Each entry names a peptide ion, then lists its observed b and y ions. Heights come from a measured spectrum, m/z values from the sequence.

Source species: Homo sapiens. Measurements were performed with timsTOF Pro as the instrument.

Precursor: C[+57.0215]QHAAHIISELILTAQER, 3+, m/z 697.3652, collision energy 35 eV
304.162 = 563 y2, 409.690 = 804 b7^2, 426.155 = 556 b3
432.220 = 541 y3, 466.232 = 909 b8^2, 497.193 = 736 b4
503.257 = 706 y4, 509.748 = 668 b9^2, 568.230 = 390 b5
574.269 = 330 b10^2, 604.305 = 729 y5, 630.811 = 999 b11^2
705.289 = 180 b6, 717.389 = 917 y6, 743.895 = 661 b13^2
818.373 = 856 b7, 830.473 = 473 y7, 832.970 = 766 y15^2
901.500 = 571 y16^2, 943.557 = 150 y8, 1072.600 = 586 y9
1272.716 = 338 y11

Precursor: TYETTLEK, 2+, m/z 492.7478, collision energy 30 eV
265.118 = 35 b2, 276.155 = 56 y2, 389.239 = 63 y3
394.161 = 42 b3, 490.287 = 175 y4, 495.209 = 27 b4
591.335 = 452 y5, 596.256 = 14 b5, 709.340 = 13 b6
720.377 = 999 y6, 883.441 = 175 y7

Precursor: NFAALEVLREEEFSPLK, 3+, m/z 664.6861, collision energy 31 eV
517.277 = 262 b5, 624.335 = 454 y10^2, 738.391 = 401 y12^2
794.933 = 274 y13^2, 830.451 = 463 y14^2, 865.970 = 999 y15^2
1247.663 = 279 y10

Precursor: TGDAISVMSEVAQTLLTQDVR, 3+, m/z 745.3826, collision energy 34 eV
274.187 = 756 y2, 345.140 = 909 b4, 458.225 = 680 b5
517.273 = 395 y4, 537.301 = 770 y9^2, 618.321 = 819 y5
644.325 = 999 b7, 731.405 = 603 y6, 775.365 = 541 b8
844.489 = 472 y7, 862.398 = 562 b9, 945.504 = 493 y17^2
945.536 = 506 y8, 991.440 = 513 b10, 1038.536 = 631 y19^2
1073.595 = 278 y9, 1090.509 = 812 b11, 1144.632 = 416 y10
1161.546 = 659 b12

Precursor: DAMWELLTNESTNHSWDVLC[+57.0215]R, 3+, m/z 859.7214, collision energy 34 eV
318.112 = 208 b3, 504.191 = 168 b4, 547.302 = 887 y4
633.234 = 631 b5, 687.815 = 815 y11^2, 746.318 = 567 b6
752.336 = 999 y12^2, 809.357 = 783 y13^2, 859.402 = 480 b7
859.881 = 576 y14^2, 916.423 = 863 y15^2, 935.440 = 559 y7
960.450 = 631 b8, 972.965 = 623 y16^2, 1072.499 = 320 y8
1122.007 = 695 b19^2, 1130.526 = 783 y18^2

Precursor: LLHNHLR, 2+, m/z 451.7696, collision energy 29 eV
364.234 = 273 b3, 425.262 = 218 y3, 539.305 = 579 y4
615.336 = 568 b5, 676.364 = 999 y5, 728.420 = 535 b6
789.448 = 448 y6

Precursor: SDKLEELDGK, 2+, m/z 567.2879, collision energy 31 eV
204.134 = 632 y2, 319.161 = 509 y3, 561.288 = 348 y5
573.288 = 541 b5, 690.330 = 690 y6, 803.415 = 999 y7
930.441 = 425 b8, 931.509 = 412 y8

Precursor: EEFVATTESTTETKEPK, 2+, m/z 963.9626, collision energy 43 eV
259.092 = 999 b2, 373.208 = 720 y3, 406.161 = 615 b3
505.229 = 269 b4, 576.266 = 221 b5, 778.362 = 855 b7
832.441 = 739 y7, 933.489 = 989 y8, 1020.521 = 259 y9
1149.563 = 423 y10, 1250.611 = 903 y11, 1422.696 = 509 y13

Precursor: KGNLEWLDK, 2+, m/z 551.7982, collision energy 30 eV
262.140 = 340 y2, 375.224 = 999 y3, 542.293 = 313 b5
561.303 = 783 y4, 690.346 = 583 y5, 728.373 = 389 b6
803.430 = 545 y6, 841.457 = 680 b7, 917.473 = 286 y7
956.484 = 297 b8, 974.494 = 464 y8

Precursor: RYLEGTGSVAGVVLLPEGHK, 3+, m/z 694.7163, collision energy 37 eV
284.172 = 371 y2, 341.193 = 282 y3, 432.714 = 423 b8^2
470.236 = 395 y4, 482.248 = 316 b9^2, 546.278 = 349 b11^2
562.298 = 267 b4, 567.289 = 999 y5, 619.320 = 159 b5
645.346 = 273 b13^2, 680.373 = 533 y6, 720.367 = 346 b6
777.389 = 224 b7, 793.457 = 638 y7, 864.421 = 264 b8
892.525 = 438 y8, 963.489 = 340 b9, 991.594 = 196 y9
1034.526 = 58 b10, 1048.615 = 236 y10, 1091.548 = 457 b11
1119.652 = 101 y11, 1190.616 = 132 b12, 1289.685 = 141 b13

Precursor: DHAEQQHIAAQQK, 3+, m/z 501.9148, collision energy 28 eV
253.093 = 274 b2, 403.230 = 256 y3, 423.678 = 637 b7^2
453.173 = 194 b4, 515.739 = 999 b9^2, 545.304 = 220 y5
551.257 = 223 b10^2, 581.231 = 155 b5, 590.807 = 215 y10^2
626.326 = 287 y11^2, 658.388 = 194 y6, 709.290 = 342 b6
795.447 = 220 y7, 846.349 = 155 b7